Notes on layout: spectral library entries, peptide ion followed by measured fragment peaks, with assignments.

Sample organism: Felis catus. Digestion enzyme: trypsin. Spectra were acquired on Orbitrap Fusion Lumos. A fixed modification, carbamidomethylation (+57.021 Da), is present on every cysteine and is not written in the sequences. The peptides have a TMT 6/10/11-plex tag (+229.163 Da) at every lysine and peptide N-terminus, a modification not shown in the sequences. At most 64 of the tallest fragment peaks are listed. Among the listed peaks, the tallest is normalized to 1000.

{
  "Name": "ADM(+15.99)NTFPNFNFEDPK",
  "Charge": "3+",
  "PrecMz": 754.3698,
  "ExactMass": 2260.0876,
  "mz_values": [110.071,112.152,120.080,144.711,148.935,167.081,178.240,212.102,220.082,230.169,244.813,249.123,262.118,313.538,314.149,331.175,348.678,359.170,366.679,367.671,376.274,380.677,411.163,416.233,456.189,472.323,473.213,473.327,499.266,559.305,563.266,588.352,613.311,620.283,642.296,677.313,686.361,691.474,696.348,714.357,717.396,749.445,750.353,760.347,778.358,833.429,861.427,864.358,864.464,897.430,907.414,925.424,978.507,1072.529,1336.675,1742.474,1927.964],
  "intensity_values": [15,16,220,18,18,26,56,183,29,126,22,29,80,22,29,30,31,56,60,32,107,111,24,94,31,81,75,1000,27,25,46,131,61,32,37,57,53,27,56,90,90,23,31,79,169,122,120,25,51,120,41,293,70,30,36,28,31],
  "ann": ["","","immonium F","","","","","internal-PN","","whole tag","","internal-TF","internal-NF","","","","","internal-FPN","","","y1","","","b2","","","internal-PNFN","y2","b3-CH4SO","","b3","y3","b4-CH4SO","internal-PNFNF","","b4","","","","b5-CH4SO","y4","","","b5-H2O","b5","","b6-CH4SO","","y5","a6","b6-H2O","b6","y6","b8-CH4SO","y9","",""]
}
Confidence: 99%

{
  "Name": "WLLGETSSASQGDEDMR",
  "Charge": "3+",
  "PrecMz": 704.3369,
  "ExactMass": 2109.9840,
  "mz_values": [101.071,102.054,110.071,120.080,136.075,158.092,159.091,175.118,187.071,213.086,230.169,241.117,270.108,272.686,306.159,315.259,317.116,317.202,343.254,376.275,416.248,446.243,447.311,458.280,465.268,473.327,475.344,489.359,529.333,544.365,547.291,550.228,555.333,570.378,575.286,628.384,642.416,647.890,648.391,655.857,665.253,667.432,672.412,676.334,699.437,722.276,741.468,750.431,800.483,803.401,804.404,828.479,833.307,850.333,911.519,929.526,937.365,950.476,998.545,1008.404,1085.581,1095.431,1182.467,1213.651],
  "intensity_values": [86,94,179,211,129,97,120,229,135,120,1000,93,93,133,632,163,103,97,304,617,163,103,166,168,134,135,95,92,404,377,198,165,143,114,503,131,527,105,125,89,84,447,137,709,431,510,287,100,121,124,134,685,146,153,94,189,472,95,90,112,157,112,94,117],
  "ann": ["immonium Q","immonium E","","","","y1-NH3","immonium W","y1","","","whole tag","","","","y2","","","","","","b1","","","","","","","","b2","","","y4","","","","","b3","","","","y5","","","","b4","y6","","","a5","","","b5","y7-NH3","y7","b6-H2O","b6","y8","","b7-H2O","y9","b8-H2O","y10","y11",""]
}
Confidence: 99%

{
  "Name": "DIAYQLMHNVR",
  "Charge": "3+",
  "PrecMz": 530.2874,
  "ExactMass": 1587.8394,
  "mz_values": [101.070,102.055,104.053,110.071,120.080,136.075,156.076,175.118,178.238,201.123,229.118,230.159,230.170,243.133,248.180,263.147,290.194,292.127,343.254,345.196,359.212,376.275,388.232,393.232,416.232,430.286,430.739,433.296,443.325,443.748,447.313,452.752,456.760,458.282,459.313,473.329,487.307,489.359,490.320,501.323,502.287,523.310,525.289,603.403,607.820,609.310,616.353,620.310,623.312,643.359,656.329,664.841,666.393,692.381,709.409,722.390,769.413,820.440,837.418,880.445,897.471,904.519,933.525,966.462],
  "intensity_values": [145,114,76,311,111,604,124,178,120,76,74,75,515,78,90,147,116,65,87,96,76,1000,132,113,71,93,78,107,100,128,143,75,206,218,243,141,85,114,68,91,131,198,429,72,71,117,70,85,89,71,432,115,115,475,74,106,385,358,222,97,143,69,78,159],
  "ann": ["immonium Q","","immonium M","immonium H","","immonium Y","","y1","","","","","whole tag","","","y4^2+","","internal-YQ","","b1","","","y3","","","a2","","","","","","","","b2","","","","","","a3","","","y4","","","","","","","","y5","","","b4","","","y6","b5","","y7-NH3","y7","","b6",""]
}
Confidence: 99%

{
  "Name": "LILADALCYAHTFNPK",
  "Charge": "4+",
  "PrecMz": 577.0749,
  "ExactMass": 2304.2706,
  "mz_values": [110.071,120.080,133.043,136.075,159.091,178.238,183.149,187.071,209.103,230.169,237.167,239.113,274.121,277.162,296.106,300.155,310.150,315.258,324.101,341.180,343.253,372.165,376.275,377.237,395.137,415.215,433.296,456.338,471.755,472.324,473.327,477.770,486.776,490.322,504.199,512.851,513.288,526.782,532.197,549.359,559.344,569.421,587.370,598.338,603.825,615.233,633.244,640.458,674.836,683.841,701.422,734.438,740.384,742.460,754.483,755.484,777.417,786.430,826.521,835.484,894.354,939.606,972.543,1333.735],
  "intensity_values": [215,132,80,111,53,76,45,70,77,220,177,55,44,57,73,51,49,62,56,99,205,43,323,43,71,101,62,508,38,75,1000,88,136,110,51,37,64,63,48,76,48,450,152,44,120,42,52,211,117,294,37,232,68,60,58,974,39,88,576,263,60,87,70,51],
  "ann": ["immonium H","immonium F","immonium C(cam)","immonium Y","","","","internal-AD","internal-AH","whole tag","y2^2+","internal-HT","internal-LC","","internal-CY-CO","internal-LAD","internal-AHT","a1","internal-CY","","b1","internal-YAH","y1","","internal-CYA","","","b2","","","y2","y6-H2O^2+","y6^2+","","","","y7-H2O^2+","","internal-CYAH","","","b3","y3","","y8^2+","","","b4","y9-H2O^2+","y9^2+","","y4","y10^2+","","","b5","b12-H2O^2+","b12^2+","b6","y5","","b7","y6","b10"]
}
Confidence: 99%